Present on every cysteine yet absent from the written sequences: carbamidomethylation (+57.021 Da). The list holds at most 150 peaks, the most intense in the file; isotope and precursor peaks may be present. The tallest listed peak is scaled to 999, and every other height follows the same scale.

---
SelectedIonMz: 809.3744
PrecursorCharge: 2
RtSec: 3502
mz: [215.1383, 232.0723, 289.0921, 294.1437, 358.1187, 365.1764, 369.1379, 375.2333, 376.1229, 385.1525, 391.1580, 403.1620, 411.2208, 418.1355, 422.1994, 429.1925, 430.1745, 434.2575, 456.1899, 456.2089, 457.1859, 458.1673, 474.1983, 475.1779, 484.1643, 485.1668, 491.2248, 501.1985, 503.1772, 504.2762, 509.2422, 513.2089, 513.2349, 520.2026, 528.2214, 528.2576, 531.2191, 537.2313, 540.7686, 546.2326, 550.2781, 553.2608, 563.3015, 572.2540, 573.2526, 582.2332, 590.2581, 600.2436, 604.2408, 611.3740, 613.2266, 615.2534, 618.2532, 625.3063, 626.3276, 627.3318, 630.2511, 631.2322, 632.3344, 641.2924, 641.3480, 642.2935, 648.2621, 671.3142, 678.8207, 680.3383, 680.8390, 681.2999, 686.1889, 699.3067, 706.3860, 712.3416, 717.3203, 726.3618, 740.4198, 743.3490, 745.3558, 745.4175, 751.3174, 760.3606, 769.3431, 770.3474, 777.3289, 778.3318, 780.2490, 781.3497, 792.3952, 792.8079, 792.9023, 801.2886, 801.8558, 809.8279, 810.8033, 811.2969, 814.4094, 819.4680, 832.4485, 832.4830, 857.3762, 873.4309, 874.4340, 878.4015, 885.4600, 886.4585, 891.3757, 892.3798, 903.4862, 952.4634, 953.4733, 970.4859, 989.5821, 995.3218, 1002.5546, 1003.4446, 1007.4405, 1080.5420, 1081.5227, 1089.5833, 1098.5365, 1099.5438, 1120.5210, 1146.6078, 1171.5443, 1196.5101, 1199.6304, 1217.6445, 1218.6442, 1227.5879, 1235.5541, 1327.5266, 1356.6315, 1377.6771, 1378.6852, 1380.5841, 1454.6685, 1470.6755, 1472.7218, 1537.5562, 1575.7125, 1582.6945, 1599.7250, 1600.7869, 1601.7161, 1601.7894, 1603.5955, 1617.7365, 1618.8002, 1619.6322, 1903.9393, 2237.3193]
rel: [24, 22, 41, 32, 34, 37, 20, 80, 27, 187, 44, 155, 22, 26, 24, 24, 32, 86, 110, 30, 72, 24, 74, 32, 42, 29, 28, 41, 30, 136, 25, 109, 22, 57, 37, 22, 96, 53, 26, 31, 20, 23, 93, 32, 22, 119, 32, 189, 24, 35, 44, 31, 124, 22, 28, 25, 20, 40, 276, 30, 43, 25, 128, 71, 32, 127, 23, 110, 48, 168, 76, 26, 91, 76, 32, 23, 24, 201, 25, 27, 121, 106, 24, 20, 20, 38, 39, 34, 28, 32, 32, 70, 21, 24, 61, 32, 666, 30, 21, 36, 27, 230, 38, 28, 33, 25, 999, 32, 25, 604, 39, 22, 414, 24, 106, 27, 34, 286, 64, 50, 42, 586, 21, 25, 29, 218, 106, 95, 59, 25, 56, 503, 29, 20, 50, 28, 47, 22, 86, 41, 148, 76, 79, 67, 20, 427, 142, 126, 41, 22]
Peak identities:
391.1580: b3
434.2575: y4
503.1772: b4-NH3
520.2026: b4
540.7686: y9-H2O 2+
563.3015: y5
630.2511: b5-H2O
631.2322: b5-NH3
648.2621: b5
678.8207: y11 2+
726.3618: y6
873.4309: y7
874.4340: y7 isotope
952.4634: y8-H2O
953.4733: y8-H2O isotope
970.4859: y8
1080.5420: y9-H2O
1081.5227: y9-NH3
1098.5365: y9
1099.5438: y9 isotope
1227.5879: y10
1356.6315: y11
1470.6755: y12
1617.7365: precursor
Putative peptide: FNEEQPFYESLSK
Reliability: 90%
Close rivals: none found
PTMs: none
Elemental formula: C74H104N16O25
Calculated mass: 1616.7359 Da
Matched intensity: 17%
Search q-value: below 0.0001
Observed mass: 1616.734 Da
Order not fixed by the main ion series: S10-K13

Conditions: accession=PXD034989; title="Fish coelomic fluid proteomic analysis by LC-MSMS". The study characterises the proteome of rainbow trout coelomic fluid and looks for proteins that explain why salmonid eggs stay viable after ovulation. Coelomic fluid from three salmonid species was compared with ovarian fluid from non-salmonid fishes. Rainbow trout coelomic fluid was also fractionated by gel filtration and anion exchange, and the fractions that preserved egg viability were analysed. The protease here was trypsin. Acquired on timsTOF Pro.